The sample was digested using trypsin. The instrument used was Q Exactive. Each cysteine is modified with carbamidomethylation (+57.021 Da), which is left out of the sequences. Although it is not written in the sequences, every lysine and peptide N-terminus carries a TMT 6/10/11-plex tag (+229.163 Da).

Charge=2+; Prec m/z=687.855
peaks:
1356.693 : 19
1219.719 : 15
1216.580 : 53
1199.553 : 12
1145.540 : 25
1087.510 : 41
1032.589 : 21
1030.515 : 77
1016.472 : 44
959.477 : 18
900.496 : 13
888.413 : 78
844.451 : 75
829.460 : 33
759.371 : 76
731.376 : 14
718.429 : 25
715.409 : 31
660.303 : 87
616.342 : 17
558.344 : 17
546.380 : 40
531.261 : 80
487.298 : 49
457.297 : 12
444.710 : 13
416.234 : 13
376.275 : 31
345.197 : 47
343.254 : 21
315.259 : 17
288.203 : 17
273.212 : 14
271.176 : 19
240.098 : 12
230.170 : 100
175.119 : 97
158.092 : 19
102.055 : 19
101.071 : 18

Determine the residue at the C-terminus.
R, that is, arginine.

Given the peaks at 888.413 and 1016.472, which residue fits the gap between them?
The gap comes to 128.059. The residue that fits is glutamine (Q), residue mass 128.059.

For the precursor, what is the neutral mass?
Evaluating 2 × (m/z − 1.00728) gives 1373.695 Da.

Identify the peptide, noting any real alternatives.
DADEVEQALR (confidence 0.99)

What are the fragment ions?
175.119: y1
288.203: y2
487.298: y4
616.342: y5
715.409: y6
844.451: y7
959.477: y8
1030.515: y9
345.197: b1
416.234: b2
531.261: b3
660.303: b4
759.371: b5
888.413: b6
1016.472: b7
1087.510: b8
158.092: y1-NH3
271.176: y2-NH3
731.376: a5
101.071: Q immonium
102.055: E immonium
230.170: tag ion

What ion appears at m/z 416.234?
Assignment for m/z 416.234: b2, i.e. the first 2 residues (DA), charge 1+.

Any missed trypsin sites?
There are none.

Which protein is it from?
NH(3)-dependent NAD(+) synthetase (nadE, A0A380EL27), residues 477 to 486 (not unique: other genes encoding it, 1).